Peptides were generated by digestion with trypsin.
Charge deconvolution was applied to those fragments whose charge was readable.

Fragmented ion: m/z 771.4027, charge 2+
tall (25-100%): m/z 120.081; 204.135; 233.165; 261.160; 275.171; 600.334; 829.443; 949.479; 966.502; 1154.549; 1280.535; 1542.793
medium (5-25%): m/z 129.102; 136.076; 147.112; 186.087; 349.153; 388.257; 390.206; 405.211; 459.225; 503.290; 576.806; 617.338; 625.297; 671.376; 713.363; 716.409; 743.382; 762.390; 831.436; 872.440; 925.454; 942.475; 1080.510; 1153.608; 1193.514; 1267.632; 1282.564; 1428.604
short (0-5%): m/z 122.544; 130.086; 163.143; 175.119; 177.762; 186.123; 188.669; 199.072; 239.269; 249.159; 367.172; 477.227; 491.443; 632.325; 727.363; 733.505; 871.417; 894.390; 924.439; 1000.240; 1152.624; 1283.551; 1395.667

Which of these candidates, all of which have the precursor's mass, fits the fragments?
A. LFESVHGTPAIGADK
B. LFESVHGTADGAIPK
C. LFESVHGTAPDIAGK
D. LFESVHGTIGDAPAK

Which one? C, LFESVHGTAPDIAGK.

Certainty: 99%
Annotated peaks: 120.081 Imm-F | 129.102 y1-H2O | 130.086 y1-NH3 | 147.112 y1 | 186.123 y2-H2O | 204.135 y2 | 233.165 a2 | 261.160 b2 | 275.171 y3 | 367.172 int. HGTA | 388.257 y4 | 390.206 b3 | 459.225 b4-H2O | 477.227 b4 | 503.290 y5 | 576.806 y12^2 | 600.334 y6 | 632.325 y13-H2O^2 | 671.376 y7 | 713.363 b6 | 762.390 precursor-H2O^2 | 829.443 y9 | 871.417 b8 | 924.439 b9-H2O | 942.475 b9 | 949.479 y10-NH3 | 966.502 y10 | 1154.549 b11 | 1267.632 b12 | 1395.667 b14